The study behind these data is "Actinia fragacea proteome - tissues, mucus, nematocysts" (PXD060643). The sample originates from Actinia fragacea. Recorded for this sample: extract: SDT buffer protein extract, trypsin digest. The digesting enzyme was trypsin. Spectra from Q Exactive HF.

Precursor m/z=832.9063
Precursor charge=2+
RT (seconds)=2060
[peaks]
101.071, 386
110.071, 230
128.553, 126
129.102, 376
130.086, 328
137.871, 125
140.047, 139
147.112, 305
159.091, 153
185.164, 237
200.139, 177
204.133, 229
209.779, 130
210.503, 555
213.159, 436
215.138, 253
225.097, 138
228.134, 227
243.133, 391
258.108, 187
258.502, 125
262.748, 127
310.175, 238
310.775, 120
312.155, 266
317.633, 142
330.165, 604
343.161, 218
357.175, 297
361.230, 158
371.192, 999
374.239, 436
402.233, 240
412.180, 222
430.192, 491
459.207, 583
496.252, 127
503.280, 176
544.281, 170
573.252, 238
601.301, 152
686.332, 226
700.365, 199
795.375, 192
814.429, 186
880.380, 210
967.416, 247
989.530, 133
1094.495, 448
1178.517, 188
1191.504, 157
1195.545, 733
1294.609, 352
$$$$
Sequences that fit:
1. IEQVTGNQGNQWYK (0.99)
Modified residues: none | Mass error: +1.6 ppm | Share of listed intensity explained: 40% | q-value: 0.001 | Measured neutral mass: 1663.798 Da | Residues whose order the peaks leave open: I1-E2, G6-Q8, G9-Q11
Annotated peaks:
- y1, 147.11
- y2, 310.18
- y3, 496.25
- y6, 795.38
- y9, 1094.50
- y10, 1195.55
- y11, 1294.61
- b2, 243.13
- b3, 371.19
- y1-H2O, 129.10
- y1-NH3, 130.09
- y10-NH3, 1178.52
- a2, 215.14
- internal EQV, 357.18
- Q immonium, 101.07
- W immonium, 159.09